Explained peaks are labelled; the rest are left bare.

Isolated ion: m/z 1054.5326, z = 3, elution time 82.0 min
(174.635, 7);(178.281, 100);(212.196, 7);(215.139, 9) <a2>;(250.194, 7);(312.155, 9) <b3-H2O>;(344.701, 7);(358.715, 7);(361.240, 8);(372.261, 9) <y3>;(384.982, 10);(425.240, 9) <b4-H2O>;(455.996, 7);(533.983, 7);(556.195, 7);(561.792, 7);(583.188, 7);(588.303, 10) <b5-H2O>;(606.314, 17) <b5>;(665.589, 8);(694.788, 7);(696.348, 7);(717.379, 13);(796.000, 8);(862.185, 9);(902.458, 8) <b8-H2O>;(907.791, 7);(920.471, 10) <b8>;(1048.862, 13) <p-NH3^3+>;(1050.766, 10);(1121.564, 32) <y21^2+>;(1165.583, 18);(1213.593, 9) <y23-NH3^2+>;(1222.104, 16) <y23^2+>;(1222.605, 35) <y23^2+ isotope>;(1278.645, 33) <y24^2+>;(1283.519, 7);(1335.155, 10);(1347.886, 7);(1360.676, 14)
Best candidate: EISLYINSPGGSITAGMAIYDTM[Oxidation]QFIKPK
Chance of being right: 30%
Next best: EISLYINSPGGSITAGM[Oxidation]AIYDTMQFIKPK (30%)
The site of the modification is ambiguous.

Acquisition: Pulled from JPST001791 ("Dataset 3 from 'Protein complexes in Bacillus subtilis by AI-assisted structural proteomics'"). This one is from Bacillus subtilis subsp. subtilis str. 168. Recorded for this sample: strain: 168; material: cells, soluble proteome; treatment: in-cell crosslinking with DSSO; extract: crosslinked peptides enriched by cation exchange and size exclusion chromatography. Protease used: trypsin. Recorded on Orbitrap Fusion Lumos.